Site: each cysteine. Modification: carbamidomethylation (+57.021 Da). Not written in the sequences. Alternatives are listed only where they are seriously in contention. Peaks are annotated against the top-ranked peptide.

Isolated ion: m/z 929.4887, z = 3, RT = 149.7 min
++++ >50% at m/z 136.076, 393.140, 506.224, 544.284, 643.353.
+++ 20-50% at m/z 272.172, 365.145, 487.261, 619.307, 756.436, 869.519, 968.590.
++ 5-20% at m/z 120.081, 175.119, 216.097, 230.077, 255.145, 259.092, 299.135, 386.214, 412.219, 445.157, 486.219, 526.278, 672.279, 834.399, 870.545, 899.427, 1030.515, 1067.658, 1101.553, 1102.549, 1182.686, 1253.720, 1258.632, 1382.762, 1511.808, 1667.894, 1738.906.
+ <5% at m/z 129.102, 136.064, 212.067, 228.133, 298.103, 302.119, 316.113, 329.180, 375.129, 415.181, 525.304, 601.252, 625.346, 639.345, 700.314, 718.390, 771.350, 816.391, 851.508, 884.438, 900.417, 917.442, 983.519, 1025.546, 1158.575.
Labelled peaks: y1 (175.12), y2 (272.17), y3 (386.21), y4 (487.26), y5 (544.28), y6 (643.35), y7 (756.44), y8 (869.52), y9 (968.59), y10 (1067.66), y11 (1182.69), y12 (1253.72), y13 (1382.76), y14 (1511.81), y16 (1667.89), b2 (230.08), b3 (393.14), b4 (506.22), b5 (619.31), b7 (834.40), y2-NH3 (255.15), y5-H2O (526.28), y6-H2O (625.35), y8-H2O (851.51), b2-H2O (212.07), b3-H2O (375.13), b7-H2O (816.39), b8-H2O (917.44), b9-H2O (1030.52), b10-H2O (1101.55), b10-NH3 (1102.55), b11-H2O (1158.58), b12-NH3 (1258.63), a3 (365.15), int. NT (216.10), int. LN (228.13), int. EE (259.09), int. EAD-H2O (298.10), int. EAD (316.11), int. LNT (329.18), int. GVEE (415.18), int. EEAD (445.16), immonium Y (136.08)
Likeliest peptide: [+27.9949]-SNYLLNTTIAGVEEADVVLLVGTNPR, probability 0.60 / S[+27.9949]NYLLNTTIAGVEEADVVLLVGTNPR, probability 0.30
Localization is not certain.
Source protein: NADH-ubiquinone oxidoreductase 75 kDa subunit, mitochondrial (Ndufs1, Q91VD9)
Position in protein: 383-408
Protein's organism: Mus musculus
Measured neutral mass: 2785.444 Da

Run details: The sample derives from Mus musculus. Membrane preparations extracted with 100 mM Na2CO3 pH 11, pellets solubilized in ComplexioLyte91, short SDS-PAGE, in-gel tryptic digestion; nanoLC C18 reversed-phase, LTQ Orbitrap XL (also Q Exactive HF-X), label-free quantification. Conditions of this sample: genotype: wild type; material: heart; extract: integral membrane fraction (carbonate-extracted); time: adult. enzyme=trypsin.